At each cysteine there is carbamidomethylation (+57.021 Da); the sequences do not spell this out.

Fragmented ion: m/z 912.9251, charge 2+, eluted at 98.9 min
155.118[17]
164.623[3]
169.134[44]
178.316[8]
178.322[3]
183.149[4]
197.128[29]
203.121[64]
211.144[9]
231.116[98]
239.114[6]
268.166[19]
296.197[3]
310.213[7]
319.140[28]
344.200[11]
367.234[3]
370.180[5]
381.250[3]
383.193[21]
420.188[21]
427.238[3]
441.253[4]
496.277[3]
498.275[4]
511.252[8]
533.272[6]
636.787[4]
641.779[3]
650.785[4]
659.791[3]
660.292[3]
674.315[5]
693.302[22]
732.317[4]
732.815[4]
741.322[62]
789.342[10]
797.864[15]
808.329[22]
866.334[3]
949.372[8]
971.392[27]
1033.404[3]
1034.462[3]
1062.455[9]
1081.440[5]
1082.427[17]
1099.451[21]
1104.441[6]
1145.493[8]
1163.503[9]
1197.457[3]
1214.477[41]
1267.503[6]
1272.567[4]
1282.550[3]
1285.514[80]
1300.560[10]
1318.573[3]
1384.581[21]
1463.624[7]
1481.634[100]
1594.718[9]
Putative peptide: VMLPVADQYDCITHY - probable
Modified residues: only the fixed ones
Molecular formula: C81H121N19O25S2
Calculated monoisotopic mass: 1823.8222 Da
Share of listed intensity explained: 85%
Backbone bonds with an ion: 12 of 14
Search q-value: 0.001
Organism: Homo sapiens
Neutral mass: 1823.836 Da
Stretches of unproven order: V1-M2, H14-Y15
Fragment matches: 169.134 [int(PV-CO)]; 183.149 [int(LP-CO)]; 197.128 [int(PV)]; 203.121 [a2]; 211.144 [int(LP)]; 231.116 [b2]; 239.114 [int(TH)]; 268.166 [int(PVA)]; 310.213 [int(LPV)]; 319.140 [y2]; 344.200 [b3]; 381.250 [int(LPVA)]; 383.193 [int(PVAD)]; 420.188 [y3]; 441.253 [b4]; 511.252 [int(PVADQ)]; 533.272 [y4]; 674.315 [int(PVADQY)]; 693.302 [y5]; 732.317 [y12-H2O++]; 732.815 [y12-NH3++]; 741.322 [y12++]; 797.864 [y13++]; 808.329 [y6]; 971.392 [y7]; 1081.440 [y8-H2O]; 1082.427 [y8-NH3]; 1099.451 [y8]; 1197.457 [y9-NH3]; 1214.477 [y9]; 1267.503 [y10-H2O]; 1285.514 [y10]; 1384.581 [y11]; 1463.624 [y12-H2O]; 1481.634 [y12]; 1594.718 [y13]

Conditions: The sample analysed here came from Homo sapiens. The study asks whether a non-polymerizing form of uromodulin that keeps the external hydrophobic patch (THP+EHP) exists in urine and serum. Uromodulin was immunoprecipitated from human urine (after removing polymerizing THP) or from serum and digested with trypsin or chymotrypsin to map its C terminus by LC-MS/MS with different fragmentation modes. Sample details: method: Orbitrap Fusion Lumos, chymotrypsin digest, EThcD. Digestion enzyme: chymotrypsin. The data were collected using HCD fragmentation.